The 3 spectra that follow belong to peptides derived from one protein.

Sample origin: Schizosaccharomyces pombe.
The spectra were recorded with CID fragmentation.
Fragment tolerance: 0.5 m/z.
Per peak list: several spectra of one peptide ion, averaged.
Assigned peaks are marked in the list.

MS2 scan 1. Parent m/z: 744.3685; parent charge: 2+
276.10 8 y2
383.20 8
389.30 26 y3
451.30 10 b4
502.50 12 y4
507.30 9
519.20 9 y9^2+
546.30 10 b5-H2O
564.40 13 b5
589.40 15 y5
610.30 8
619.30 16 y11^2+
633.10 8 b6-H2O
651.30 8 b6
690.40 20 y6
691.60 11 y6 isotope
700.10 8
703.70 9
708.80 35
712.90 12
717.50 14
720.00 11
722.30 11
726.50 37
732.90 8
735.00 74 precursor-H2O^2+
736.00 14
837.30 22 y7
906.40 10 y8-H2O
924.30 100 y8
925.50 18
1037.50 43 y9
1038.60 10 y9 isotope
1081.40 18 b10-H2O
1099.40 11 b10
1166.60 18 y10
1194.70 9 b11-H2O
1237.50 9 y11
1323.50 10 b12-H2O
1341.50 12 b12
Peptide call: YSAELSM(+15.99)TSILEK (almost certain)

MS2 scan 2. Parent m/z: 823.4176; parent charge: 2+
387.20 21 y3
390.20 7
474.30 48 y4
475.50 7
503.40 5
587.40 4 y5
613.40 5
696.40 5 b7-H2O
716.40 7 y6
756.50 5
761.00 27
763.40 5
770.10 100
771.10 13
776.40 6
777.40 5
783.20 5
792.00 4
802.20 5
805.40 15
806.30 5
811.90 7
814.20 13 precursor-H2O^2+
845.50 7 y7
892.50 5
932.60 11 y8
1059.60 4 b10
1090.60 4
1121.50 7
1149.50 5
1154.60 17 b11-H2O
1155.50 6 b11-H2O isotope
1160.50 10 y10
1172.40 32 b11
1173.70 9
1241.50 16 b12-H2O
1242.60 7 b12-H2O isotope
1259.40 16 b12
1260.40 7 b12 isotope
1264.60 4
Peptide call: VVSSLDLSEEISPDR (almost certain)

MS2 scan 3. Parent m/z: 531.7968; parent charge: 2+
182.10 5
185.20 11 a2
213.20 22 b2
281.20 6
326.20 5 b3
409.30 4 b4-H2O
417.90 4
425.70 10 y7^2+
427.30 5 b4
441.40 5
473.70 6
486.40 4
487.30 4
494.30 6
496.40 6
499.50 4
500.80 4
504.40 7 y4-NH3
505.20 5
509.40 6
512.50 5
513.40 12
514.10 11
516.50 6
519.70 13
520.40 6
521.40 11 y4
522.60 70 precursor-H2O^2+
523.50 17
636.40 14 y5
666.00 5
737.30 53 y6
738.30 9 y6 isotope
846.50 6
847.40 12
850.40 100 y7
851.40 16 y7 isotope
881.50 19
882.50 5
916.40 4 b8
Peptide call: VLITDTLC(+57.02)K (almost certain)

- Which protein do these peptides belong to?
  Uncharacterized protein C211.03 (SPBC211.03c, Q9P7R8).

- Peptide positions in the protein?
  YSAELSMTSILEK (220-232), VLITDTLCK (335-343), VVSSLDLSEEISPDR (409-423).

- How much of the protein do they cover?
  Out of 1462 residues, 37; that is 3%.